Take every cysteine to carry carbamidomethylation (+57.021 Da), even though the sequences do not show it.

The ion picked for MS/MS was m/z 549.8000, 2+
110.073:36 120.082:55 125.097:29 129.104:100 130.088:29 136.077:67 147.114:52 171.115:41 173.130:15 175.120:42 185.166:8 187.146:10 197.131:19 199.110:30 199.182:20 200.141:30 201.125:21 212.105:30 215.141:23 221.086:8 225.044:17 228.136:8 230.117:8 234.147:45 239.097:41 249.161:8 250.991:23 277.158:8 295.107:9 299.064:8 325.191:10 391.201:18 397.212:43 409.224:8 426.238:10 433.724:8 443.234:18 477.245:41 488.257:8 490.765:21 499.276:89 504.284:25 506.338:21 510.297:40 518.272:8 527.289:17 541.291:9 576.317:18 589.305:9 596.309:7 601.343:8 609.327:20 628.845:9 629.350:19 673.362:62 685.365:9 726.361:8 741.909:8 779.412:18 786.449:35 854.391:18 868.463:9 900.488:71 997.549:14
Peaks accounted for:
147.114: y(1)
234.147: y(2)
397.212: y(3)
510.297: y(4)
673.362: y(5)
786.449: y(6)
900.488: y(7)
997.549: y(8)
499.276: y(8)++
199.110: b(2)
426.238: b(4)
589.305: b(5)
129.104: y(1)-H2O
130.088: y(1)-NH3
490.765: y(8)-NH3++
685.365: b(6)-NH3
171.115: a(2)
541.291: precursor-NH3++
200.141: int. NL-CO
212.105: int. PN
228.136: int. NL
249.161: int. LY-CO
277.158: int. LY
325.191: int. PNL
391.201: int. NLY
488.257: int. PNLY
504.284: int. NLYI
601.343: int. PNLYI
136.077: Imm-Y
Rank 1: TPNLYIYSK
Reliability: confident, 99%
Calculated monoisotopic mass: 1097.5757 Da
Error: +8.9 ppm
Matched intensity: 59%
Protein: ZZ-type zinc finger-containing protein 3 (ZZZ3, Q8IYH5)
Residues: 717-725
Organism: Homo sapiens
Residues the ladder does not order: none

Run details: Species of origin: Homo sapiens. Digestion protease: trypsin. Method used for fragmentation: HCD.